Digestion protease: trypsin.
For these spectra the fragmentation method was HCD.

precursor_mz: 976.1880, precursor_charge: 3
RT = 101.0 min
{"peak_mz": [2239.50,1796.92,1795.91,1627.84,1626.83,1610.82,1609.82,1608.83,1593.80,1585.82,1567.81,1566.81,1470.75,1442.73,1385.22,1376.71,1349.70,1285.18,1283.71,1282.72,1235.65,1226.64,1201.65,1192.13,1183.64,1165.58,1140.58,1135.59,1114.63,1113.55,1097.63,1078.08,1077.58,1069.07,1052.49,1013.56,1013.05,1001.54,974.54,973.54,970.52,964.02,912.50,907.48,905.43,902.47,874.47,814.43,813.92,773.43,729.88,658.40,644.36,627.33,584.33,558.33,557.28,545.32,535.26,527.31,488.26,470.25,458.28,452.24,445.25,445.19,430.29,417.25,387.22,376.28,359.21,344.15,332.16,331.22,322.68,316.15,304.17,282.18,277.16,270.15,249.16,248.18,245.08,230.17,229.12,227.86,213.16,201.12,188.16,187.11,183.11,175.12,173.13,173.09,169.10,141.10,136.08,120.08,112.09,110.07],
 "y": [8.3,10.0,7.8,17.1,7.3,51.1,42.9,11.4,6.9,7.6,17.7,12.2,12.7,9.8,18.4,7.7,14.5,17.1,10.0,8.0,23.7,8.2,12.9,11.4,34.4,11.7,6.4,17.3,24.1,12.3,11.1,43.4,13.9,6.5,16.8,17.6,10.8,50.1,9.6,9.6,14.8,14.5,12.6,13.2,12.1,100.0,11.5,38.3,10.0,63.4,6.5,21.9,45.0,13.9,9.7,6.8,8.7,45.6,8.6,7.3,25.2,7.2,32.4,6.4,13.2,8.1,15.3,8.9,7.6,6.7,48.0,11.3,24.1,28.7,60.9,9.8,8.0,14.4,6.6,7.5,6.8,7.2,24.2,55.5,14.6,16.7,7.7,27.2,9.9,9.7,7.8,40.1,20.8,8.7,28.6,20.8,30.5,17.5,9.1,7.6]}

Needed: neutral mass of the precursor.
Take the m/z, subtract 1.00728, multiply what remains by 3, and you get 2925.542 Da.

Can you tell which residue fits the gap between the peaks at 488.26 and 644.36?
Subtraction gives 156.10, which matches the residue mass of arginine (R) (156.10).

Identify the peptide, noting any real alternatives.
1. [+229.1629]-EVSIDEVLSVPAYLLFYDRGQQR (confident, 99%)

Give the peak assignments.
immonium R-NH3 112.09
immonium F 120.08
immonium Y 136.08
int PA-CO 141.10
int PA 169.10
int SI-CO 173.13
y1 175.12
int SI-H2O 183.11
int VS 187.11
int SI 201.12
int VL 213.16
int ID 229.12
whole tag 230.17
int DE 245.08
int YL-CO 249.16
int YL 277.16
int SID 316.15
y5²⁺ 322.68
a1 331.22
int PAY 332.16
int DEV 344.15
b1 359.21
a2 430.29
int SIDE 445.19
int PAYL 445.25
b2 458.28
y4-H2O 470.25
y4 488.26
b3-H2O 527.31
y8²⁺ 535.26
b3 545.32
int PAYLL 558.33
y5-NH3 627.33
y5 644.36
b4 658.40
y11²⁺ 729.88
b5 773.43
y13²⁺ 813.92
a6 874.47
b6 902.47
y7-NH3 905.43
parent-NH3³⁺ 970.52
a7 973.54
a7 iso1 974.54
b7 1001.54
y17²⁺ 1013.05
y17²⁺ iso1 1013.56
y8-NH3 1052.49
y18-NH3²⁺ 1069.07
y18²⁺ 1077.58
b8 1114.63
y9-NH3 1165.58
b9-H2O 1183.64
b9 1201.65
y21-NH3²⁺ 1226.64
b10-H2O 1282.72
b10-H2O iso1 1283.71
y13-H2O 1608.83
y13-NH3 1609.82
y13-NH3 iso1 1610.82
y13 1626.83
y15-NH3 1795.91
y15-NH3 iso1 1796.92

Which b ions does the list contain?
b1, b2, b3, b4, b5, b6, b7, b8 and b9.

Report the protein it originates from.
Ubiquitin carboxyl-terminal hydrolase 30 homolog (Usp30, Q9W462), residues 531 to 553.

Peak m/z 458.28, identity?
m/z 458.28 is labelled b2, which refers to the first 2 residues (EV), charge 1+.